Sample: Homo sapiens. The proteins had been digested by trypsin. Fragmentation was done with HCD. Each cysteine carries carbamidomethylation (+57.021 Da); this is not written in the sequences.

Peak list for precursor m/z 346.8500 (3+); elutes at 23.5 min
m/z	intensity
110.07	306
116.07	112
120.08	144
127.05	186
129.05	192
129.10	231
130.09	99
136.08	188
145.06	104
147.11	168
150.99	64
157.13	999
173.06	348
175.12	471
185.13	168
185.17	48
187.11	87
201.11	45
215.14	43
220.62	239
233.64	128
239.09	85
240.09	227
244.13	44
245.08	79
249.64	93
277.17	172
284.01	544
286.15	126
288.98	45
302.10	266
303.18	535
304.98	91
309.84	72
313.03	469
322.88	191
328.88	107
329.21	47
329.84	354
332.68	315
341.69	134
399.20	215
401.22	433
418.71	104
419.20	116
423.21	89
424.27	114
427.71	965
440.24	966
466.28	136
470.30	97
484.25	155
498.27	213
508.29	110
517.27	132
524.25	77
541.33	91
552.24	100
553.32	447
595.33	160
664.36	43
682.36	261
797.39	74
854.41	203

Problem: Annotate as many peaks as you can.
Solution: 110.07 -> immonium H | 145.06 -> internal GD-CO | 157.13 -> a2 | 173.06 -> internal GD | 175.12 -> y1 | 185.13 -> b2 | 220.62 -> y3^2 | 245.08 -> internal DE | 277.17 -> y4^2 | 286.15 -> y2-NH3 | 302.10 -> internal GDE | 303.18 -> y2 | 332.68 -> y5-H2O^2 | 341.69 -> y5^2 | 399.20 -> y6^2 | 418.71 -> y7-H2O^2 | 419.20 -> y7-NH3^2 | 423.21 -> y3-NH3 | 427.71 -> y7^2 | 440.24 -> y3 | 484.25 -> y8^2 | 553.32 -> y4 | 664.36 -> y5-H2O | 682.36 -> y5 | 797.39 -> y6 | 854.41 -> y7

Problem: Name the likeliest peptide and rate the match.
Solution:
#1 ALGDELHQR	firm, 99%